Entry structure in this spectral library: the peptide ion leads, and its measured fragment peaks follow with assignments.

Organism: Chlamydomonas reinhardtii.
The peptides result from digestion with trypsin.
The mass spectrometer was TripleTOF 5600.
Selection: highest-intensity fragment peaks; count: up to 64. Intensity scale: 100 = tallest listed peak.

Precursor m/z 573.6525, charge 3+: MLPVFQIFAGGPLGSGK
120.084 52 Imm-F
169.141 13
172.121 22
191.121 11
197.137 16
205.103 9
217.142 61 a2
245.134 32 b2
261.168 9
270.144 11
276.141 37
279.671 11 y6^2+
289.167 15
291.168 15 y3
299.135 9
331.149 9
342.185 10 b3
344.205 28
348.180 13
348.202 28
354.214 9
361.235 13
375.200 9
384.248 9
389.221 11 int FQI
393.258 9
404.200 11
441.266 17
444.263 9
461.290 16
466.229 9
472.260 56 int PVFQ
498.259 13
540.307 15 y6-18
557.346 18
558.328 32 y6
567.262 15
585.336 45
585.363 35
588.323 22 b5
603.313 11
615.331 15
615.362 24
672.376 100 y8
672.411 19
688.399 17
716.378 19 b6
716.412 9
717.393 20
730.321 15
732.425 23
737.907 24 y15^2+
743.388 17
743.409 61 y9
743.428 61
743.449 13
767.524 9
829.477 40 b7
890.463 26 y10
890.490 43
890.520 22
917.501 14
1004.539 9
1474.862 19
Estimated probability: 99%

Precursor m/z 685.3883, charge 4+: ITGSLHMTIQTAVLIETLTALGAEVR
101.074 7
120.084 16
213.165 7
215.142 10 b2
257.169 8
258.118 10
269.115 7
274.193 19 y2
284.205 8
323.178 8
325.193 8
326.175 8
439.263 8
474.279 13 y4
496.280 8
526.768 7
531.295 100 y5
532.289 9
541.801 8 b10^2+
562.293 8
592.322 18 b11^2+
610.341 8
620.835 12
627.297 14
644.379 45 y6
644.397 20
692.408 8
699.411 9
715.402 18 y7
715.426 51
728.344 8
733.924 11 y14-18^2+
740.360 7
740.393 9 b7
816.466 64 y8
823.423 11 b8-18
837.417 10
841.416 9 b8
841.452 12
868.445 11
904.512 7
928.536 23
929.555 16 y9
936.517 10 b9-18
954.511 18 b9
954.532 14
969.493 11
984.464 12
986.491 8
1012.595 9 y10-18
1030.610 13 y10
1082.565 14 b10
1141.622 10 y11-18
1141.646 8
1159.636 19 y11
1165.620 29 b11-18
1221.630 8
1236.651 13 b12-18
1236.670 34
1253.713 8 y24-18^2+
1254.670 19 b12
1335.731 9 b13-18
1353.741 36 b13
1466.792 9 b14
Estimated probability: 99%